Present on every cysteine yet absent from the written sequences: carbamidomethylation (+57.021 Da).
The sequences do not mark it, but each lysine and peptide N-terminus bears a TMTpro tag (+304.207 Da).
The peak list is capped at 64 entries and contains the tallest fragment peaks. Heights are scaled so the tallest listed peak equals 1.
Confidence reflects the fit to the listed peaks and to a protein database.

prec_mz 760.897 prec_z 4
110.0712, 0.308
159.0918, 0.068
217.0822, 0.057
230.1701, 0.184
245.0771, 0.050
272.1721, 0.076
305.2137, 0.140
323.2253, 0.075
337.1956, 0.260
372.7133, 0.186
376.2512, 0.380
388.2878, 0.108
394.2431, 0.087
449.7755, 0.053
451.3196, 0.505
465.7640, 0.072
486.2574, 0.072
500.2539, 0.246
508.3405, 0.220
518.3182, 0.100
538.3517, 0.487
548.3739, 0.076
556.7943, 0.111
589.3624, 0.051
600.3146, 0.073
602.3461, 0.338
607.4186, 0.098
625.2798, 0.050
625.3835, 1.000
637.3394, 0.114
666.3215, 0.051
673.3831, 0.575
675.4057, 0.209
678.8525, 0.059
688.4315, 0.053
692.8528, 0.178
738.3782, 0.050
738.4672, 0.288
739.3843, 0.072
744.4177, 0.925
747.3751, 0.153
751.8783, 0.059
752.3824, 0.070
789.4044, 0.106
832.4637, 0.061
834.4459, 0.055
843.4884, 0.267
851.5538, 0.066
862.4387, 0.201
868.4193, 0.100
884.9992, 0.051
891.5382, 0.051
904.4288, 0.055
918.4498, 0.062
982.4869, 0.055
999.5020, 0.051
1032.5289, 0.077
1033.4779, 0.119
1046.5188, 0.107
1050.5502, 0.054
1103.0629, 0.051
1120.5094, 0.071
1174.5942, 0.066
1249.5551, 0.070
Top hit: APEAAVSEDGKS[Phospho]DDELLSSK
Confidence in the match: near certain
Calculated monoisotopic mass: 3039.5471 Da
Intensity explained: 54%
Bonds covered: 12 of 19
From protein: Neuron navigator 1 (NAV1, Q8NEY1)
Residues: 188-207
Taxon: Homo sapiens
Precursor neutral mass: 3039.559 Da
What each peak is:
217.0822  internal SE
245.0771  internal ED
305.2137  tag ion
376.2512  b1
451.3196  y1
538.3517  y2
602.3461  b3
625.3835  y3
673.3831  b4
738.4672  y4
744.4177  b5
832.4637  b11^2
843.4884  b6
851.5538  y5
884.9992  y11-98^2
982.4869  y12-18^2
1046.5188  b15-98^2
1050.5502  y14-98^2
1103.0629  b16-98^2
1174.5942  b9

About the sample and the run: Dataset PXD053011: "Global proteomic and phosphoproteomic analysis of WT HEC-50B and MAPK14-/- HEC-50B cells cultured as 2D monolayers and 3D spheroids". The biological material was derived from Homo sapiens. The sample: strain: HEC-50B; material: cells; time: 12 days culture; extract: phosphopeptides (Fe-NTA enrichment); mixed conditions: wild type and MAPK14 knockout, 2D monolayer and 3D spheroid; fraction: 4. Digestion enzyme: trypsin. Recorded with HCD fragmentation (instrument: Orbitrap Exploris 480).